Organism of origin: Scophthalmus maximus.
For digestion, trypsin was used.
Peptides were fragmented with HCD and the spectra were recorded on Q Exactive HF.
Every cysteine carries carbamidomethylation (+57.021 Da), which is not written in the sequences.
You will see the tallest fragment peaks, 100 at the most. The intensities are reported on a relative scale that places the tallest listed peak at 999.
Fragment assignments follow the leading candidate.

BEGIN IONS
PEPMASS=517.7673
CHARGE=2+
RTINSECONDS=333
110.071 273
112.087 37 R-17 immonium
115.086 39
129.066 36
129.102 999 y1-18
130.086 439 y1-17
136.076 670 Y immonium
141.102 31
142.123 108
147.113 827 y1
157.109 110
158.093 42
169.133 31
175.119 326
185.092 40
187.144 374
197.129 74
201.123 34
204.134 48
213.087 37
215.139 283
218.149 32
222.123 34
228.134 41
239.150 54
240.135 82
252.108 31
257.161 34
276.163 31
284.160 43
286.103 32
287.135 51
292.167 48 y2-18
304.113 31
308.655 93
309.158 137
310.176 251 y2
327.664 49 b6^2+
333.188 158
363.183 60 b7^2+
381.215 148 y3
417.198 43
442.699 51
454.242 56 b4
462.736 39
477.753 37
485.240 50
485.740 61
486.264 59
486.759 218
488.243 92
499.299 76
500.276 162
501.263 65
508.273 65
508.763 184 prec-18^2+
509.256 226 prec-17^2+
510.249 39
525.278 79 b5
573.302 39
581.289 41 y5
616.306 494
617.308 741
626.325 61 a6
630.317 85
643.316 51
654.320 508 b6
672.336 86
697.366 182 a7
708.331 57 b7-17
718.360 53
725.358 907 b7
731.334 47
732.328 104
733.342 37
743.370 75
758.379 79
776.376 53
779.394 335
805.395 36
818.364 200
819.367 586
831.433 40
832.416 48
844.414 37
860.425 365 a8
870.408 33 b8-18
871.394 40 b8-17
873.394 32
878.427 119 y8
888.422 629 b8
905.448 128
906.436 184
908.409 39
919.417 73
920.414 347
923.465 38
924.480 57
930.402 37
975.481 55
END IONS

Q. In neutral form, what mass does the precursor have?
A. The value is 1033.520 Da, the product of (m/z − 1.00728) and 2.

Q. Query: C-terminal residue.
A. Lysine, K.

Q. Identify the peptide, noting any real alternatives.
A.
1. RPAEAEAYK - 99%

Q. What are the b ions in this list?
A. b4, b5, b6, b7 and b8.

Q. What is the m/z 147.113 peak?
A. That peak, m/z 147.113, is y1: the last residue (K), charge 1+.

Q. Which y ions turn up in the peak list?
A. y1, y2, y3, y5 and y8.

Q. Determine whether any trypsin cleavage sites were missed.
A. None present.